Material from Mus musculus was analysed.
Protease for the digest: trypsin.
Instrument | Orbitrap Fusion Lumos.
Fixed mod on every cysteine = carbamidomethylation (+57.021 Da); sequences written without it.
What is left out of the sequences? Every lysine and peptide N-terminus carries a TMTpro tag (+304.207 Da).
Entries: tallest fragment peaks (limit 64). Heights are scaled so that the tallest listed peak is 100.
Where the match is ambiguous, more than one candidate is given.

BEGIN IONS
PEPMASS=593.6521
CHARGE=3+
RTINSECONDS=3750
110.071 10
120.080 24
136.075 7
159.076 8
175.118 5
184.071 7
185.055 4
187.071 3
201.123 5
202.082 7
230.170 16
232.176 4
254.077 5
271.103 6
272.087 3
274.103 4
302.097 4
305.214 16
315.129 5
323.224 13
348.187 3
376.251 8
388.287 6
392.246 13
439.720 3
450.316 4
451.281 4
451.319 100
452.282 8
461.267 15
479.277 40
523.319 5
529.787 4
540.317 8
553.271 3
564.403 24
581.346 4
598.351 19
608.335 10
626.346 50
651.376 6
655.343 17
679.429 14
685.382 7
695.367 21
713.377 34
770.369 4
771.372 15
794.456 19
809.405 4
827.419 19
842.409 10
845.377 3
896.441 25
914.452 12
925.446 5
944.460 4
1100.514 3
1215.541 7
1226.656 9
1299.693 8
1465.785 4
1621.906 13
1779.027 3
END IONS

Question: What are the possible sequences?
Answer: SSFSNSADDIK
Certainty: 99%

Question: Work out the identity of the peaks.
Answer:
451.319,y1 +K
564.403,y2 +I
679.429,y3 +D
794.456,y4 +D
392.246,b1 +S
479.277,b2 +S
626.346,b3 +F
713.377,b4 +S
827.419,b5 +N
914.452,b6 +S
1100.514,b8 +AD
1215.541,b9 +D
461.267,b2-H2O
608.335,b3-H2O
695.367,b4-H2O
809.405,b5-H2O
896.441,b6-H2O
451.281,a2
598.351,a3
685.382,a4
159.076,int SA
184.071,int SN-H2O
187.071,int AD
202.082,int SN
274.103,int SAD
302.097,int ADD
120.080,imm(F)
305.214,whole tag